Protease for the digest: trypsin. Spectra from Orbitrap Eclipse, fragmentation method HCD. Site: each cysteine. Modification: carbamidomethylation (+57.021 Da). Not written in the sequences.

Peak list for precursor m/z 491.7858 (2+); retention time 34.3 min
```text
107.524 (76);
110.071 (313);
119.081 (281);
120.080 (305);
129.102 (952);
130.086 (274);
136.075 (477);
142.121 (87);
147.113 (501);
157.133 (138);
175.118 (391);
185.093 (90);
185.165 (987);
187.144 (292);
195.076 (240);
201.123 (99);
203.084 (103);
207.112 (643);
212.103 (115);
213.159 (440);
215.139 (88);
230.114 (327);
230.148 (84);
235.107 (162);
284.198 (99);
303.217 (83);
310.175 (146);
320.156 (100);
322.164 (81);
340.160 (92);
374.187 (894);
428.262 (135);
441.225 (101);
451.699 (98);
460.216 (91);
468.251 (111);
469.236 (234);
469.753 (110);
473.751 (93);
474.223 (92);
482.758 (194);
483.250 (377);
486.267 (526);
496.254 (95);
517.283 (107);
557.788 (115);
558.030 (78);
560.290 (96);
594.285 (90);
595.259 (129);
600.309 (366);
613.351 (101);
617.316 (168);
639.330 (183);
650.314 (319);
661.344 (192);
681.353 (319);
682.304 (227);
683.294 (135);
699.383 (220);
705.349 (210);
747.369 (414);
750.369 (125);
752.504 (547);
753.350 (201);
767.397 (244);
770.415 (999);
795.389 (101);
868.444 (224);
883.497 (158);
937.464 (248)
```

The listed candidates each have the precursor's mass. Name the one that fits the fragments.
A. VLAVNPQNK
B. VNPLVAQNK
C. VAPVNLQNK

VLAVNPQNK, choice A.

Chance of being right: 0.99
Ions assigned:
  147.113 y1
  486.267 y4
  600.309 y5
  699.383 y6
  770.415 y7
  883.497 y8
  213.159 b2
  284.198 b3
  129.102 y1-H2O
  130.086 y1-NH3
  469.236 y4-NH3
  185.165 a2
  340.160 internal NPQ